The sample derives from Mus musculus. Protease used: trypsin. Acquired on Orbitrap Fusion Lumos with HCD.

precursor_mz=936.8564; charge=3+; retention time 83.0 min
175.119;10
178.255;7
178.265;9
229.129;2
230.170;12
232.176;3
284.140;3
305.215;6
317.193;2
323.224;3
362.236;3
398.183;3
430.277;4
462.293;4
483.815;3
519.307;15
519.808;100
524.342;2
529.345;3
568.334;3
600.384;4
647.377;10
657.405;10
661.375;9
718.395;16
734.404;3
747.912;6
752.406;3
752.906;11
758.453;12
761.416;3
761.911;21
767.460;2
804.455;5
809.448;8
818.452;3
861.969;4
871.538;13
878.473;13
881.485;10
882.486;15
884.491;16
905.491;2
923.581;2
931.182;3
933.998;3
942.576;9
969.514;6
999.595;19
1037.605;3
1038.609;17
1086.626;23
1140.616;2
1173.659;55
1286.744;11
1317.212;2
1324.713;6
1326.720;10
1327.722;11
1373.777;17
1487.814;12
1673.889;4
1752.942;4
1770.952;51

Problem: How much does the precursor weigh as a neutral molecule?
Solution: Computed: 2807.547 Da. Method: (m/z − 1.00728) × 3.

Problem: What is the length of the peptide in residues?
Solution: Peptide length = 22 residues.

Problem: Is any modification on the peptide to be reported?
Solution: Yes, it carries a TMTpro tag on the N-terminus and a TMTpro tag on K2.

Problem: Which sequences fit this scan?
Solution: [TMTpro]-GK[TMTpro]EDPWNSISSGALTGAVLAAR
Estimated confidence: 99%
Not ruled out: none close

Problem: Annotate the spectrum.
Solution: {"519.81": "b4++", "1173.66": "y13", "1770.95": "y18", "1086.63": "y12", "761.91": "b8++", "999.60": "y11", "1373.78": "y15", "1038.61": "b4", "718.40": "b7++", "871.54": "y9", "1487.81": "y16", "758.45": "y8", "1286.74": "y14", "752.91": "b8-H2O++", "175.12": "y1", "657.41": "y7", "661.38": "b6++", "942.58": "y10", "809.45": "b9-H2O++", "969.51": "b13++", "305.22": "tag ion", "430.28": "y4", "1752.94": "y18-H2O", "600.38": "y6", "861.97": "b10++", "1673.89": "y17", "462.29": "b3++", "818.45": "b9++", "398.18": "int. PWN", "284.14": "int. PW", "568.33": "b5++", "362.24": "b1", "529.35": "y5", "931.18": "precursor-NH3+++", "934.00": "b12++", "317.19": "y3", "923.58": "b3", "905.49": "b11++", "1140.62": "b17++", "229.13": "y2-NH3"}

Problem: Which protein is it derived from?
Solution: Mitochondrial import inner membrane translocase subunit Tim17-B (Timm17b, Q9Z0V7), residues 85 to 106.

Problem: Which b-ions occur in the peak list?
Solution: b1, b3, b4, b5, b6, b7, b8, b9, b10, b11, b12, b13 and b17.